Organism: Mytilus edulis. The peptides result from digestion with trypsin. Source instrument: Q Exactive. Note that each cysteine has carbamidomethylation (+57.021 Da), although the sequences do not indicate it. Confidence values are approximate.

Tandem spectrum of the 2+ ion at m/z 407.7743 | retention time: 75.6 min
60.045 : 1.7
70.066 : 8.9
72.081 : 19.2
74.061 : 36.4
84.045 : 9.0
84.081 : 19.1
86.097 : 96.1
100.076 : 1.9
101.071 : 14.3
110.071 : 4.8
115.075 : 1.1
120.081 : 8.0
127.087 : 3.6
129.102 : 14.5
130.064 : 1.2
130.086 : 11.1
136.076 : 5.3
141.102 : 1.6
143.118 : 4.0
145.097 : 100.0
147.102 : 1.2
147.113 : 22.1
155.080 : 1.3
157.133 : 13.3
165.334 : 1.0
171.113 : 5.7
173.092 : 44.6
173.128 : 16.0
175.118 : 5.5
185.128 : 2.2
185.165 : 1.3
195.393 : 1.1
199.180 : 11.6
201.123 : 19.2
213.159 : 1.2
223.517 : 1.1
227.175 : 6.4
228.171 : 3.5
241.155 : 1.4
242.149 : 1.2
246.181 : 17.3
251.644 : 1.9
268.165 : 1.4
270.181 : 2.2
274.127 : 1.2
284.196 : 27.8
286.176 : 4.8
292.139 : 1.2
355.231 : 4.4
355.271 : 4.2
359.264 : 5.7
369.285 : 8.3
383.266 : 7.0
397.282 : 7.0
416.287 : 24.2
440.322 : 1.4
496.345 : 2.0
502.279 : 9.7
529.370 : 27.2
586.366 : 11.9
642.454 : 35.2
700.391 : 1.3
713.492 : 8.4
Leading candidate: TALLGLVK - 99%
Theoretical neutral mass: 813.5324 Da
Precursor mass error: +2.0 ppm
Protein: DHRS4 (MEDL_55336, A0A8S3UPU8)
Position in protein: 180-187
Neutral mass: 813.534 Da
Matched peaks: 72.081: imm V, 74.061: a1, 84.081: imm K-NH3, 86.097: imm L/I, 129.102: y1-H2O, 130.086: y1-NH3, 143.118: internal LG-CO, 145.097: a2, 147.113: y1, 155.080: b2-H2O, 157.133: internal AL-CO, 171.113: internal LG, 173.092: b2, 185.128: internal AL, 185.165: internal LV-CO, 199.180: internal LL-CO, 213.159: internal LV, 227.175: internal LL, 228.171: y2-H2O, 246.181: y2, 268.165: b3-H2O, 270.181: internal GLV, 284.196: internal LLG, 286.176: b3, 355.231: internal ALLG, 359.264: y3, 383.266: internal LGLV, 397.282: internal LLGL, 416.287: y4, 529.370: y5, 642.454: y6, 713.492: y7